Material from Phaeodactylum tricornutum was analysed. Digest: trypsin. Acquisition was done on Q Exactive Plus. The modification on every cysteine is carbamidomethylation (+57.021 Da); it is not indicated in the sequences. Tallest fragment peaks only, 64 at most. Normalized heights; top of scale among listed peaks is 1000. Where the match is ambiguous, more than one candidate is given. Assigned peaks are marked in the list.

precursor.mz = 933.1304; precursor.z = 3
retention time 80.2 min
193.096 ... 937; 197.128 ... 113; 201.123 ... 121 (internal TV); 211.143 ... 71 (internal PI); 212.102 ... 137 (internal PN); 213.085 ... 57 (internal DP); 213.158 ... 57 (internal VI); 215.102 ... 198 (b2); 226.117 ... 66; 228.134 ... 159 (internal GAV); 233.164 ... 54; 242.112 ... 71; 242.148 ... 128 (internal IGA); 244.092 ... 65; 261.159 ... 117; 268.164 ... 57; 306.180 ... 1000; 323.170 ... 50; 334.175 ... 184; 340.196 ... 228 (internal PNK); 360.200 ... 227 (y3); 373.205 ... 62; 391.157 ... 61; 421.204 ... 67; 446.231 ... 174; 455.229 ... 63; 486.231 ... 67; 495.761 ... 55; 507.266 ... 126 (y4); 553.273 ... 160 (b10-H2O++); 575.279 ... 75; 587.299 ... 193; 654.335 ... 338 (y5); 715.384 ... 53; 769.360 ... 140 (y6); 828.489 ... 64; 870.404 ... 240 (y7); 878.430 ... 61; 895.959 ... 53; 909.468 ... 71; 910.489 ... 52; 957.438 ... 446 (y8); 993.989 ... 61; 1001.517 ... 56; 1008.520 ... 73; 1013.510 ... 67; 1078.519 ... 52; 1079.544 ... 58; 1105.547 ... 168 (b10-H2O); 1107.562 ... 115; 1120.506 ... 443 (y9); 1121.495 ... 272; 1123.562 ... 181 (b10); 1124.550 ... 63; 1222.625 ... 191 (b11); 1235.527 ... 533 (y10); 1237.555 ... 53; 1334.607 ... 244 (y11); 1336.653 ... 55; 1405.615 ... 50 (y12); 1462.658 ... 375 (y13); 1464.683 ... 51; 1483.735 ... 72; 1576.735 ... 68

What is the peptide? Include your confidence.
VDPNKPIEETVIGAVDYSTDFFGQR [confident]